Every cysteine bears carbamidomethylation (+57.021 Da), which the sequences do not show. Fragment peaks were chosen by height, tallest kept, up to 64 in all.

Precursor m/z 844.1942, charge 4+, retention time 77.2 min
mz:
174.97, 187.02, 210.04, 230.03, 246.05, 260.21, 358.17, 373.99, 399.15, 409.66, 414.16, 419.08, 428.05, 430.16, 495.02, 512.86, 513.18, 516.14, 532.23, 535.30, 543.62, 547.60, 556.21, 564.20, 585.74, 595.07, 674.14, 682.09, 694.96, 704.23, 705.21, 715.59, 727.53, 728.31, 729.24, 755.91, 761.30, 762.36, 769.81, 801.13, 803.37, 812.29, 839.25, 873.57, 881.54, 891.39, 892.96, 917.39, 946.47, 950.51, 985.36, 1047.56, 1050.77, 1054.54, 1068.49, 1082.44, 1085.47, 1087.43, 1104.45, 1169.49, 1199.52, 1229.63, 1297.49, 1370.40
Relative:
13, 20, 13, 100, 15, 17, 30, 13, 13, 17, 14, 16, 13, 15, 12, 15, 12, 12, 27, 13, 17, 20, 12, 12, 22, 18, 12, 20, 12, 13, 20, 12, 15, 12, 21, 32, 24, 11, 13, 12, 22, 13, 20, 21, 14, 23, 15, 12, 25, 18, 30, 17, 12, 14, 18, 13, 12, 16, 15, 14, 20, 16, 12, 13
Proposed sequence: IKANLLSPFGKNPELQVDFGTGTGQGGDIPFR - 90%
Molecular formula: C152H237N41O46 | Calculated mass: 3372.7466 Da | Intensity explained: 22% | Bonds covered: 11 of 31 | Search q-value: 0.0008
Marked peaks:
174.97  y(1)
419.08  y(3)
210.04  y(3)++
532.23  y(4)
704.23  y(6)
761.30  y(7)
946.47  y(9)
1047.56  y(10)
1104.45  y(11)
1169.49  b(11)
755.91  b(14)++
1085.47  b(20)++
812.29  y(16)++ or b(15)++
762.36  y(7) isotope

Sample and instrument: Digestion was done with trypsin. Spectra were acquired by HCD fragmentation. Fragment tolerance: 0.5 m/z.